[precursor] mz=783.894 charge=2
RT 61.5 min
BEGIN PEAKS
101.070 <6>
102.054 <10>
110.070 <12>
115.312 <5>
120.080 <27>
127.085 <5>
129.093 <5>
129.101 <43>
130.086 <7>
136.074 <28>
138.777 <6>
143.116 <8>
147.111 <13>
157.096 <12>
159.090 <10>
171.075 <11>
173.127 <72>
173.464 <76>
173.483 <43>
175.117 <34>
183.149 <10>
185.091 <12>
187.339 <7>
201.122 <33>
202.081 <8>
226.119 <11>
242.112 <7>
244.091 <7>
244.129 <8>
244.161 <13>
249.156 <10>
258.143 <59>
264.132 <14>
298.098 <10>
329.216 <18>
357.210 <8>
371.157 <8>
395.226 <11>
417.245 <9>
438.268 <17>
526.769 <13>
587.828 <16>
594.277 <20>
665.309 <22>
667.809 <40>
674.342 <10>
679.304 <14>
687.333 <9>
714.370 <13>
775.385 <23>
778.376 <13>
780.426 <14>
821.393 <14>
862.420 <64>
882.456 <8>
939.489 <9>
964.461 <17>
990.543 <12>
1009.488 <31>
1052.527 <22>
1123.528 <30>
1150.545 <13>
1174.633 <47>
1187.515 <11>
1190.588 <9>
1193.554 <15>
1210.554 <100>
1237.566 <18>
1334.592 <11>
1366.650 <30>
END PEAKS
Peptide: SIGVSNFSTEQLER
Certainty: very strong, 99%
Observed mass: 1565.773 Da
Peaks accounted for: 175.117: y1, 417.245: y3, 674.342: y5, 775.385: y6, 862.420: y7, 1009.488: y8, 1123.528: y9, 1210.554: y10, 1366.650: y12, 201.122: b2, 258.143: b3, 357.210: b4, 173.127: a2, 329.216: a4, 129.101: int(GV-CO), 157.096: int(GV), 202.081: int(SN), 244.129: int(GVS), 101.070: Imm-Q, 102.054: Imm-E, 120.080: Imm-F

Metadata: The sample analysed here came from Labeo rohita. Sample details: material: intestine tissue; treatment: vehicle (PBS injection); time: 48 hours post infection. Digested with trypsin. Fragmentation by HCD; spectra measured on Orbitrap Fusion.